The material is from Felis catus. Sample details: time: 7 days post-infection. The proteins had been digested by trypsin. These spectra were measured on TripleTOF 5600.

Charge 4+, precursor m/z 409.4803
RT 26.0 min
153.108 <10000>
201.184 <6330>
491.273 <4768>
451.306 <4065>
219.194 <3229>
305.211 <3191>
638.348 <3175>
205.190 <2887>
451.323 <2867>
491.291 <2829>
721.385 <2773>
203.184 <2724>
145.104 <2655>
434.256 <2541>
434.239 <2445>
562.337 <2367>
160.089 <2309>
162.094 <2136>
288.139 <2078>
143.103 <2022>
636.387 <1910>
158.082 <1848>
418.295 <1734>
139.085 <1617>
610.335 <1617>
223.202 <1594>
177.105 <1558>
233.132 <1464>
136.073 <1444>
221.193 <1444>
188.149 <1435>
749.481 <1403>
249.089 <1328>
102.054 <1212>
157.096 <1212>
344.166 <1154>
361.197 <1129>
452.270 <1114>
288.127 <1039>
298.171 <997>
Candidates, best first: {"[+304.2054]-EGFTM[+15.9949]IGQK[+304.2054]": "very strong"}
Precursor mass error: -2.3 ppm
Share of listed intensity explained: 25%
Bonds covered: 6 of 8
Protein: Sushi domain-containing protein (CFH, A0ABI7ZF47)
Location: 721-729
Measured neutral mass: 1633.892 Da
Stretches of unproven order: T4-M5, G7-Q8
Matched peaks: 491.273 = b2 | 305.211 = tag ion | 638.348 = b3 | 451.323 = y1 | 721.385 = b4-H2O | 434.256 = b1 | 636.387 = y3 | 749.481 = y4 | 102.054 = imm E